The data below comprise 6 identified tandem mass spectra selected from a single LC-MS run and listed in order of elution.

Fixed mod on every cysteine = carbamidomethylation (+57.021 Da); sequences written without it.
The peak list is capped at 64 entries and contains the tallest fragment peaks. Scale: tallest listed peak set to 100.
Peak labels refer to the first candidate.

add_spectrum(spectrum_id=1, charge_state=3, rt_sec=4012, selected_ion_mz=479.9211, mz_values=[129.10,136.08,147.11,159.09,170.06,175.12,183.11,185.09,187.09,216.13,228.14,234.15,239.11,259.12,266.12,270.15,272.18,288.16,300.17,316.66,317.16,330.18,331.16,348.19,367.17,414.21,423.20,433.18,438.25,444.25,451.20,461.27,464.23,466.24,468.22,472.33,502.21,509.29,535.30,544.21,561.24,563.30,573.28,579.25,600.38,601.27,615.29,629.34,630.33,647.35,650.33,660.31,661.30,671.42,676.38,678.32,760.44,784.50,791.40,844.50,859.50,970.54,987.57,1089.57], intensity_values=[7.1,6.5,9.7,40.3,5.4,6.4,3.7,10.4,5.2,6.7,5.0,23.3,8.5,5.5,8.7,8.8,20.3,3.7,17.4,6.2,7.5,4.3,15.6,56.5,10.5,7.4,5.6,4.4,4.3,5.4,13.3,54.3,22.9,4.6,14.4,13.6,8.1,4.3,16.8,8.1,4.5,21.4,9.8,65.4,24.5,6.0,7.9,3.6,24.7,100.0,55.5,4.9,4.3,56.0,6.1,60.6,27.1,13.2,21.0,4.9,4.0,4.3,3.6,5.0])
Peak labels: 147.11 y_1, 234.15 y_2, 348.19 y_3, 461.27 y_4, 647.35 y_5, 760.44 y_6, 859.50 y_7, 987.57 y_8, 451.20 b_4, 579.25 b_5, 678.32 b_6, 791.40 b_7, 129.10 y_1-H2O, 216.13 y_2-H2O, 330.18 y_3-H2O, 331.16 y_3-NH3, 444.25 y_4-NH3, 629.34 y_5-H2O, 630.33 y_5-NH3, 970.54 y_8-NH3, 433.18 b_4-H2O, 561.24 b_5-H2O, 660.31 b_6-H2O, 185.09 a_2, 423.20 a_4, 650.33 a_6, 228.14 int. QV, 239.11 int. TH, 266.12 int. HQ, 272.18 int. LW-CO, 300.17 int. LW, 367.17 int. THQ, 414.21 int. WIN, 464.23 int. PTHQ, 466.24 int. THQV, 563.30 int. PTHQV, 676.38 int. PTHQVL, 159.09 immonium W
Plausible peptides: {"DPTHQVLWINSK": "99%"}
Precursor mass error: +0.2 ppm
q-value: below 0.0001

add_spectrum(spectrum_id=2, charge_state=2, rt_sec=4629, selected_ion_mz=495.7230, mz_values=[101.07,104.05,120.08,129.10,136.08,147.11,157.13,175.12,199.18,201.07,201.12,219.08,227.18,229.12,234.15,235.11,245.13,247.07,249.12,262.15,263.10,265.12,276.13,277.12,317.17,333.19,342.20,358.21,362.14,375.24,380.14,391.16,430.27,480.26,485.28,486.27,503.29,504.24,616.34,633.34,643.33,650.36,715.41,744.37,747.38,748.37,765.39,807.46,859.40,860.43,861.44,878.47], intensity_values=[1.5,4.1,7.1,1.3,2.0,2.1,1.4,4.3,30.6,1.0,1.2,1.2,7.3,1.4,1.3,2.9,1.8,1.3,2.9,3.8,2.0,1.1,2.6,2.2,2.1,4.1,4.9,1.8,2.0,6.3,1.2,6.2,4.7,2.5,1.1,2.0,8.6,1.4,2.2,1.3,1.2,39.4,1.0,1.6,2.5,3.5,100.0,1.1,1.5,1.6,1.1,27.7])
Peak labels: 147.11 y_1, 333.19 y_2, 480.26 y_3, 643.33 y_4, 744.37 y_5, 859.40 y_6, 247.07 b_2, 129.10 y_1-H2O, 219.08 a_2, 104.05 immonium M, 120.08 immonium F, 136.08 immonium Y
Plausible peptides: {"MDTYFWK": "90%"}
Precursor mass error: -0.2 ppm
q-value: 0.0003

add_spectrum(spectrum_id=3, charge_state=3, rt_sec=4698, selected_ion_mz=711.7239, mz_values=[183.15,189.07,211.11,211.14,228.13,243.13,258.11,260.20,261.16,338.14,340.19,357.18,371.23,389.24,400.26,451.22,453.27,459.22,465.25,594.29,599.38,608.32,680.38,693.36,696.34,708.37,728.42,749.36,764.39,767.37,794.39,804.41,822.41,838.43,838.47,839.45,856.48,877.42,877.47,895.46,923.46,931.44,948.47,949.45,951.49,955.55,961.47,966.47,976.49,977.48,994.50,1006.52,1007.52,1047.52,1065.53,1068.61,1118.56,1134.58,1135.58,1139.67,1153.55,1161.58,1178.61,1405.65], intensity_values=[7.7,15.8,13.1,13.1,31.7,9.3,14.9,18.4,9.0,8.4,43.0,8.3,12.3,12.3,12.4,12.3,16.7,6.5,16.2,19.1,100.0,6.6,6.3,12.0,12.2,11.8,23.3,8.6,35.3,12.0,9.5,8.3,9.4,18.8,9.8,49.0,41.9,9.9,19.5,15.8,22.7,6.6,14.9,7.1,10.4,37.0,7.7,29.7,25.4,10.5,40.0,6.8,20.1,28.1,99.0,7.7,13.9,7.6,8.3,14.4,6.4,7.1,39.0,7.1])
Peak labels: 260.20 y_2, 389.24 y_3, 599.38 y_5, 728.42 y_6, 856.48 y_7, 955.55 y_8, 1139.67 y_10, 838.47 y_15^2, 228.13 b_2, 708.37 b_6, 822.41 b_7, 923.46 b_8, 994.50 b_9, 1065.53 b_10, 1178.61 b_11, 371.23 y_3-H2O, 839.45 y_7-NH3, 211.11 b_2-NH3, 804.41 b_7-H2O, 976.49 b_9-H2O, 1047.52 b_10-H2O, 1161.58 b_11-NH3, 680.38 a_6, 895.46 a_8, 183.15 int. PL-CO, 211.14 int. PL, 243.13 int. EL, 258.11 int. QE, 340.19 int. EPL, 357.18 int. VQE, 453.27 int. PLEL
Plausible peptides: {"VQTELHNTAALVQEPLELK": "99%"}
Precursor mass error: +1.0 ppm
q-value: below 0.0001
Likely co-fragmented peptide: MGVQEIAVEGFNK (2+, m/z 711.36): 189.07 b_2, 261.16 y_2, 465.25 y_4, 594.29 y_5, 693.36 y_6, 764.39 y_7, 1006.52 y_9, 1134.58 y_10

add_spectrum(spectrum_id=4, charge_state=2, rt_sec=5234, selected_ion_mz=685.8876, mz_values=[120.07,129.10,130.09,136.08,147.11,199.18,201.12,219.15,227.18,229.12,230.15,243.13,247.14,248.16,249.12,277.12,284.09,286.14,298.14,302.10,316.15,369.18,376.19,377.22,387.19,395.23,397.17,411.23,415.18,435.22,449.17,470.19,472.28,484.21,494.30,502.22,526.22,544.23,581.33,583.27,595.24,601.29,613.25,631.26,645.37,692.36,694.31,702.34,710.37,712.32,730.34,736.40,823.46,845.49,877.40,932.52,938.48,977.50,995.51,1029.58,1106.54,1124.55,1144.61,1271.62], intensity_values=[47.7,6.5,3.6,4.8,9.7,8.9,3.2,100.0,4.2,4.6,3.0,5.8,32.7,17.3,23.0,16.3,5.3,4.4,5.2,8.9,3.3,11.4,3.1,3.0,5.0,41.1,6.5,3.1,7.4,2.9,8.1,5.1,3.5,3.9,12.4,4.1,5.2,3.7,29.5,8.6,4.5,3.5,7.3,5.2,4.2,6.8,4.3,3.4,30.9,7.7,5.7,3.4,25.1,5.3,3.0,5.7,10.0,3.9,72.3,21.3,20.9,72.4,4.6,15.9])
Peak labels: 147.11 y_1, 645.37 y_5, 845.49 y_7, 932.52 y_8, 1029.58 y_9, 1144.61 y_10, 227.18 b_2, 129.10 y_1-H2O, 130.09 y_1-NH3, 199.18 a_2
Plausible peptides: {"LLDPSTVTHLFK": "90%"}
Precursor mass error: +0.1 ppm
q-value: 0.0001

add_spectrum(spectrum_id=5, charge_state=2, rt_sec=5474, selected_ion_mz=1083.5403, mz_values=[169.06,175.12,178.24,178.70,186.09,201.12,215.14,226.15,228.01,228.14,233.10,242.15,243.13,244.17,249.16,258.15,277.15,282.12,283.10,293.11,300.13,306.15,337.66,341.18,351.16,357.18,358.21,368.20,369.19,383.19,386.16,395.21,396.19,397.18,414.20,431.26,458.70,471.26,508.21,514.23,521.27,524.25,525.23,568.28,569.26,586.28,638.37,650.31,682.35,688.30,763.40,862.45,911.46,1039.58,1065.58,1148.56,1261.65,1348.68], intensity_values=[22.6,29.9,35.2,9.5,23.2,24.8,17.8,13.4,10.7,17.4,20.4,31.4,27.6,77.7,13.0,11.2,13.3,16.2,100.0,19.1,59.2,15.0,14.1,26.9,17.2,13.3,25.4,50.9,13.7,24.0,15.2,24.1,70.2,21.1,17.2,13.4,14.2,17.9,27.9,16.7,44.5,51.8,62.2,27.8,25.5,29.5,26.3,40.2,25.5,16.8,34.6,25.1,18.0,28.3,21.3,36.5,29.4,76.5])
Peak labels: 244.17 y_2, 358.21 y_3, 521.27 y_4, 650.31 y_5, 763.40 y_6, 862.45 y_7, 1148.56 y_10, 1261.65 y_11, 1348.68 y_12, 186.09 b_2, 300.13 b_3, 226.15 y_2-H2O, 341.18 y_3-NH3, 169.06 b_2-NH3, 282.12 b_3-H2O, 283.10 b_3-NH3, 395.21 b_4-H2O, 396.19 b_4-NH3, 524.25 b_5-H2O, 525.23 b_5-NH3, 688.30 b_6-NH3, 201.12 int. IS, 215.14 int. LE-CO, 228.14 int. NL, 243.13 int. LE, 249.16 int. YI-CO, 258.15 int. SLG, 277.15 int. YI, 293.11 int. EY, 357.18 int. NLE, 414.20 int. GNLE
Plausible peptides: {"QGNLEYISLGDNVIEYNPK": "99%"}
Precursor mass error: +0.9 ppm
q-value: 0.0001

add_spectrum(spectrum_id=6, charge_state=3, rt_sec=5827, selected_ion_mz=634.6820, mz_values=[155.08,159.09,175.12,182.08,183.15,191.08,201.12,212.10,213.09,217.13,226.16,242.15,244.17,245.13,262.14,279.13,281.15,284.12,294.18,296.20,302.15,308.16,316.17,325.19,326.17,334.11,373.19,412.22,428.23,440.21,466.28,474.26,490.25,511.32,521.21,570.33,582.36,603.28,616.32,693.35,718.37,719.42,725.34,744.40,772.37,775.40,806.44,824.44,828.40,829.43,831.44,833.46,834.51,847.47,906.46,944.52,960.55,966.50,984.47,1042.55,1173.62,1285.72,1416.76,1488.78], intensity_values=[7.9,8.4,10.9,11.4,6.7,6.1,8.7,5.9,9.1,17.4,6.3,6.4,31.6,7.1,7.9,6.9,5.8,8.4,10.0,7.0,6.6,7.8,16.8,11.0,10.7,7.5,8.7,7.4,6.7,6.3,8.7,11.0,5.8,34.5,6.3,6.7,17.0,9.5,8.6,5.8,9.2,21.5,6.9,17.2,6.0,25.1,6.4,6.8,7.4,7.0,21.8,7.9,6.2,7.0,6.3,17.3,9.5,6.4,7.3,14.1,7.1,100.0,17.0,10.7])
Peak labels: 244.17 y_2, 511.32 y_5, 582.36 y_6, 719.42 y_7, 847.47 y_8, 960.55 y_9, 1285.72 y_12, 1416.76 y_13, 744.40 y_14^2, 1488.78 b_14, 226.16 y_2-H2O, 302.15 int. GPF, 316.17 int. PFA, 326.17 int. PDI, 373.19 int. GPFA
Plausible peptides: {"IGPFAMPDIIQHAPGLPK": "99%"}
Precursor mass error: +0.4 ppm
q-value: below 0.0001

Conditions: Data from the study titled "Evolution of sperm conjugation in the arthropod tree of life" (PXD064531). The sample: organism: Cuerna striata; material: spermatostyles (pooled from several males); extract: SDS-PAGE gel slice, in-gel tryptic digest; fraction: gel slice 2. Digestion of the proteins employed trypsin. The mass spectrometer used for acquisition was Orbitrap Fusion Lumos.